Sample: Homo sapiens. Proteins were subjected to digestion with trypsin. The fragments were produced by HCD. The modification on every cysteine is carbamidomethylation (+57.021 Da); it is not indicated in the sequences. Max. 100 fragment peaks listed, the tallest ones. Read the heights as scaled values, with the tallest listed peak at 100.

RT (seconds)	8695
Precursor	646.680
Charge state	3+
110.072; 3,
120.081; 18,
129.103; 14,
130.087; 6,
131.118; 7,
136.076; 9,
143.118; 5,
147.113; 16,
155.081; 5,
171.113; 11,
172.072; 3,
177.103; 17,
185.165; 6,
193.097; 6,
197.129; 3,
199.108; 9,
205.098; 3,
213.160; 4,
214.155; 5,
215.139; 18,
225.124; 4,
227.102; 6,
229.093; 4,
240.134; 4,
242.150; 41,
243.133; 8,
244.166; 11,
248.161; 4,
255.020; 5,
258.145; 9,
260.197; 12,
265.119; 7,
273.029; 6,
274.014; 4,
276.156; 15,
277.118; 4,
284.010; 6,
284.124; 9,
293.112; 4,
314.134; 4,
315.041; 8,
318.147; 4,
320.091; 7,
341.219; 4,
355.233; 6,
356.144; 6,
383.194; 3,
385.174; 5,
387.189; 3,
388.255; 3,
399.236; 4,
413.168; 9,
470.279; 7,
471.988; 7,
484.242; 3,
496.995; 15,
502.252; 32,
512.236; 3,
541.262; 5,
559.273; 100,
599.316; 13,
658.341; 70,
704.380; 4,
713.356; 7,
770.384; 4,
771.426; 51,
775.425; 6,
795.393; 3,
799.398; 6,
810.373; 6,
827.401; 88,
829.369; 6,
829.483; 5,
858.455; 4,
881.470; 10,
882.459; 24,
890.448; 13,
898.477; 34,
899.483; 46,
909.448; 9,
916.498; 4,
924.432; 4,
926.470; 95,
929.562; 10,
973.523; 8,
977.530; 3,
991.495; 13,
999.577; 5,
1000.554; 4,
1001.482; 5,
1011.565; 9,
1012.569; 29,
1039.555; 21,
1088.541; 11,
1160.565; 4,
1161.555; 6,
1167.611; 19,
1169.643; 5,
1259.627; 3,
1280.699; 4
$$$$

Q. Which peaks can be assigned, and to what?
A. 147.113 is y(1) +K; 276.156 is y(2) +E; 502.252 is y(4) +PE; 559.273 is y(5) +G; 658.341 is y(6) +V; 771.426 is y(7) +L; 899.483 is y(8) +Q; 1012.569 is y(9) +L; 399.236 is b(3) +REL; 599.316 is b(5) +AE; 713.356 is b(6) +N; 770.384 is b(7) +G; 827.401 is b(8) +G; 926.470 is b(9) +V; 1039.555 is b(10) +L; 1167.611 is b(11) +Q; 1280.699 is b(12) +L; 129.103 is y(1)-H2O; 130.087 is y(1)-NH3; 258.145 is y(2)-H2O; 387.189 is y(3)-H2O; 484.242 is y(4)-H2O; 541.262 is y(5)-H2O; 881.470 is y(8)-H2O; 882.459 is y(8)-NH3; 810.373 is b(8)-NH3; 909.448 is b(9)-NH3; 898.477 is a(9); 1011.565 is a(10); 155.081 is internal-GP; 172.072 is internal-NG; 185.165 is internal-VL-CO; 199.108 is internal-PE-CO; 213.160 is internal-VL; 214.155 is internal-LQ-CO; 215.139 is internal-EL-CO; 225.124 is internal-EL-H2O; 227.102 is internal-PE; 229.093 is internal-NGG; 242.150 is internal-LQ; 243.133 is internal-EL; 284.124 is internal-GPE; 341.219 is internal-VLQ; 355.233 is internal-LQL; 356.144 is internal-PEE; 383.194 is internal-VGPE; 413.168 is internal-GPEE

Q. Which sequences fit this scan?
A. RELAENGGVLQLVGPEEK [almost certain, 99%]